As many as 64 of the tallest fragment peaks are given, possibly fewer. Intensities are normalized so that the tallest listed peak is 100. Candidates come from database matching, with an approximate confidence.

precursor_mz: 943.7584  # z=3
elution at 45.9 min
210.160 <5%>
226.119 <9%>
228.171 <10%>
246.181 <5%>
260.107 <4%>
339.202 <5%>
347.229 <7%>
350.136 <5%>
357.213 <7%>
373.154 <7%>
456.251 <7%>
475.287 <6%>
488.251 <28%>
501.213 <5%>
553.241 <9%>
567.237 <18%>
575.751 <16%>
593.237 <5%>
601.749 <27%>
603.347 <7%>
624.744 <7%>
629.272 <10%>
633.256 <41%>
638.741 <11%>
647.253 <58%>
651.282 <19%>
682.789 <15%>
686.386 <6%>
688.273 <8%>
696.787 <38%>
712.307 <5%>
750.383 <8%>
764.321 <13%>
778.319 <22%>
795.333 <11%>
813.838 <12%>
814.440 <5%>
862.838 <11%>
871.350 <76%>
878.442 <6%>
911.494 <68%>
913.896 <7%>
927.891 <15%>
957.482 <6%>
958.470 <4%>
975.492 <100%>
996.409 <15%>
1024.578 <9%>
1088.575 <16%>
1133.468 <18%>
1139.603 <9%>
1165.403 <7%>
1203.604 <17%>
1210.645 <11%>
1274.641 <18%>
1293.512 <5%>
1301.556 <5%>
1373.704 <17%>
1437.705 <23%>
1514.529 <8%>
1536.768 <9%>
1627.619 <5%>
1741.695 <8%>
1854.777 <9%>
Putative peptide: KVEC(cam)YDSNHC(cam)VYADIPQM(ox)QQTVK (prob. 99%)
Mods: carbamidomethylation on C4, carbamidomethylation on C10 and oxidation on M18 | Calculated monoisotopic mass: 2828.2568 Da | Precursor mass error: -1.2 ppm | Share of listed intensity explained: 81% | Cleavages seen: 17 of 22 | Residues whose order the peaks leave open: K1-V2, C4-D6, S7-N8, V22-K23
Ions assigned:
- 975.49: y8
- 871.35: b14²⁺
- 911.49: y8-CH4SO
- 647.25: b10²⁺
- 696.79: b11²⁺
- 488.25: y8²⁺
- 1437.71: y12
- 778.32: b12²⁺
- 1133.47: b9
- 567.24: b9²⁺
- 1274.64: y11
- 1373.70: y12-CH4SO
- 1203.60: y10
- 1088.58: y9
- 927.89: b15²⁺
- 996.41: b8
- 813.84: b13²⁺
- 1210.65: y11-CH4SO
- 795.33: b6
- 862.84: b14-NH3²⁺
- 638.74: b10-NH3²⁺
- 228.17: b2
- 629.27: int PQM(ox)QQ
- 1024.58: y9-CH4SO
- 1139.60: y10-CH4SO
- 1536.77: y13
- 1854.78: b15
- 226.12: int PQ
- 688.27: b11-NH3²⁺
- 750.38: y6
- 1741.70: b14
- 603.35: y5
- 347.23: y3
- 456.25: y8-CH4SO²⁺
- 373.15: int PQM(ox)
- 357.21: b3
- 686.39: y6-CH4SO
- 957.48: y8-H2O
- 878.44: y7
- 475.29: y4
- 501.21: int PQM(ox)Q
- 350.14: int YAD
- 339.20: b3-H2O
- 246.18: y2
- 210.16: b2-H2O
- 814.44: y7-CH4SO
- 1301.56: y21²⁺
- 958.47: y8-NH3
- 260.11: int C(cam)V

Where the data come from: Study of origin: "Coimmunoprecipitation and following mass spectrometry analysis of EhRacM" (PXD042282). The biological source of the sample is Entamoeba histolytica HM-1:IMSS. Sample details: strain: HM-1:IMSS; material: trophozoites; genotype: empty vector (pEhEx-HA mock); treatment: DSP crosslinking; medium: BIS medium; extract: anti-HA co-immunoprecipitation eluate. Digest: trypsin. MS instrument: Orbitrap Fusion Lumos.